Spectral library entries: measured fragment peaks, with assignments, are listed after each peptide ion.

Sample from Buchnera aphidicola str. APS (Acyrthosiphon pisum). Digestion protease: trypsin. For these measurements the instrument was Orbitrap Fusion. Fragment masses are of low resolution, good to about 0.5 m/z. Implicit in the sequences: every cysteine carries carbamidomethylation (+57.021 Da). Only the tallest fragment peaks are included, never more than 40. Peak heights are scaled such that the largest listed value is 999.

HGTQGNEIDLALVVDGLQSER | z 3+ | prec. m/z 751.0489
120.11 : 902
129.16 : 326
159.03 : 236
171.09 : 260
175.07 : 273 <y1>
185.14 : 290
233.15 : 788
261.18 : 377
301.20 : 266
373.22 : 353
391.27 : 318 <y3>
476.71 : 724 <b9++>
519.30 : 268 <y4>
533.37 : 691 <b10++>
568.66 : 335 <b11++>
569.35 : 325
596.49 : 255
625.48 : 274 <b12++>
689.40 : 864 <y6>
690.43 : 479 <y6 13C>
724.43 : 345 <b14++ or b7>
743.49 : 361
757.59 : 881
758.60 : 440
759.62 : 238
804.49 : 898 <y7>
805.45 : 270 <y7 13C>
865.13 : 288
903.56 : 947 <y8>
904.52 : 476 <y8 13C>
952.46 : 999 <b9>
953.46 : 500 <b9 13C>
1002.58 : 603 <y9>
1003.47 : 284 <y9 13C>
1042.64 : 284
1065.48 : 239 <b10>
1115.77 : 345 <y10>
1136.60 : 984 <b11>
1137.56 : 418 <b11 13C>
1249.75 : 263 <b12>
Probability correct: 99%

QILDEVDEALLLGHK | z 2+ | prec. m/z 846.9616
120.10 : 248
129.07 : 242 <y1-H2O>
159.03 : 475
173.04 : 253
175.18 : 321
185.18 : 674
186.20 : 256
197.09 : 364
200.25 : 683
201.15 : 254
213.18 : 430
214.12 : 983 <a2>
229.16 : 315
232.04 : 220
242.17 : 420 <b2>
284.25 : 234 <y2>
341.22 : 585 <y3>
358.24 : 391
388.12 : 222
411.03 : 274
431.19 : 243
432.29 : 427
454.26 : 278 <y4>
531.37 : 425
591.36 : 270
615.41 : 222
678.41 : 442
680.45 : 314 <y6>
717.47 : 287 <y13-H2O++>
741.38 : 241
749.42 : 366
838.21 : 999 <p-H2O++>
850.53 : 313
902.62 : 266
995.64 : 772 <y9>
996.56 : 401 <y9 13C>
1078.79 : 230
1094.75 : 265 <y10>
1338.70 : 417 <y12>
1451.89 : 366 <y13>
Probability correct: 99%

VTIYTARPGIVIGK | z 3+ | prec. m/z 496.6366
120.19 : 268
128.20 : 252
129.12 : 690 <y1-H2O>
130.12 : 461
136.13 : 535 <imm Y>
143.06 : 603
147.08 : 550 <y1>
157.09 : 228
159.03 : 179 <y3++>
173.06 : 721 <a2>
175.07 : 241
183.07 : 250 <b2-H2O>
185.18 : 285
186.10 : 250
187.17 : 616
201.16 : 611 <b2>
204.11 : 747 <y2>
227.13 : 168
244.26 : 188
249.21 : 254
296.23 : 200 <b3-H2O>
317.16 : 394 <y3>
341.18 : 200
478.22 : 247
479.23 : 193
488.23 : 183
506.25 : 376 <y10++>
506.94 : 210
588.02 : 999 <y11++>
644.58 : 897 <y12++>
695.16 : 781 <y13++>
759.52 : 233
858.57 : 283
943.64 : 315
944.56 : 172
971.61 : 448
972.76 : 183
1011.71 : 337 <y10>
1072.64 : 217 <b10>
1174.79 : 230 <y11>
Probability correct: 99%

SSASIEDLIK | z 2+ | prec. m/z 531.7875
120.07 : 638
129.07 : 589 <y1-H2O>
130.12 : 438
131.12 : 327
136.06 : 460
147.06 : 999 <a2 or y1>
157.11 : 450 <b2-H2O>
170.06 : 455
173.13 : 243
175.10 : 598 <b2>
183.14 : 406
187.17 : 302
199.20 : 293
200.11 : 231
201.07 : 300
215.09 : 440
228.15 : 522 <b3-H2O>
229.05 : 256
233.10 : 279
243.18 : 213 <y2-NH3>
260.15 : 323 <y2>
315.16 : 212 <b4-H2O>
358.23 : 275
374.16 : 225
411.26 : 287
445.20 : 324
522.60 : 294
601.54 : 218
611.45 : 412
616.44 : 267
617.37 : 639 <y5>
618.14 : 257
693.42 : 210
724.50 : 214
730.48 : 608 <y6>
817.57 : 912 <y7>
818.59 : 270 <y7 13C>
821.50 : 403
888.56 : 693 <y8>
889.55 : 243 <y8 13C>
Probability correct: 99%